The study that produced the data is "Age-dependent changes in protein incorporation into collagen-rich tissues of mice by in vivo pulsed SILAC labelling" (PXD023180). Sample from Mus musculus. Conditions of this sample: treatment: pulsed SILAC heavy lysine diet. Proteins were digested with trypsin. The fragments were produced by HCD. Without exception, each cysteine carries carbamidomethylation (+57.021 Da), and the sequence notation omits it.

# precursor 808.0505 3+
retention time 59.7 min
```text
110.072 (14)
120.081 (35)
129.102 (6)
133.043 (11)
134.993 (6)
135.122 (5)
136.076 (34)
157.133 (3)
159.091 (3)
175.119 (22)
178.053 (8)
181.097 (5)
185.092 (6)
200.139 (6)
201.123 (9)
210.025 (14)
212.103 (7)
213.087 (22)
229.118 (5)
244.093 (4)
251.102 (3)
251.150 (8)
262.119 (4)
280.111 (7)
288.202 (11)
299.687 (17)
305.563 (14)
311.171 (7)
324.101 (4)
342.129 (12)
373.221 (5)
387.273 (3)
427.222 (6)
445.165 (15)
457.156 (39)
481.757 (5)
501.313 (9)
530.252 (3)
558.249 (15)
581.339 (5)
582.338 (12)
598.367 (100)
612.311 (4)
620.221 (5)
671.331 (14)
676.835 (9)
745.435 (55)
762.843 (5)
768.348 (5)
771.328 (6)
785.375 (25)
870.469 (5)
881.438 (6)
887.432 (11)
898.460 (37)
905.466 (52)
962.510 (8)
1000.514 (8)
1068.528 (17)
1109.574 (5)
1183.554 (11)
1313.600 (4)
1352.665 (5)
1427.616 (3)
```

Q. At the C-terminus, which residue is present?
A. Arginine [R].

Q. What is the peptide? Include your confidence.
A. FCHLLNLPDEDYCFPNVLR (99%)

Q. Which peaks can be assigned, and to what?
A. y5 598.37, y6 745.44, y7 905.47, internal PDED 457.16, b7 898.46, Imm-F 120.08, Imm-Y 136.08, b6 785.38, internal PD 213.09, y1 175.12, y8 1068.53, y5^2 299.69, b3 445.17, b4 558.25, Imm-H 110.07, b5 671.33, internal PDE 342.13, y9 1183.55, y2 288.20, Imm-C(cam) 133.04, y4 501.31, internal HL 251.15, a2 280.11, internal PNV 311.17, internal PN 212.10, internal PD-CO 185.09, b7-NH3 881.44, y5-NH3 581.34, internal PDEDY 620.22, b6-NH3 768.35, y12^2 762.84, y6^2 373.22, a7 870.47, internal YC 324.10, y3 387.27, y11 1427.62, a4 530.25

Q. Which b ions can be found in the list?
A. b3, b4, b5, b6 and b7.

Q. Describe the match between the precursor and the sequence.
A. Theoretical m/z 808.0488; mass error +2.1 ppm.

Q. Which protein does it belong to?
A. HHIP-like protein 2 (Hhipl2, Q9D2G9), residues 167 to 185.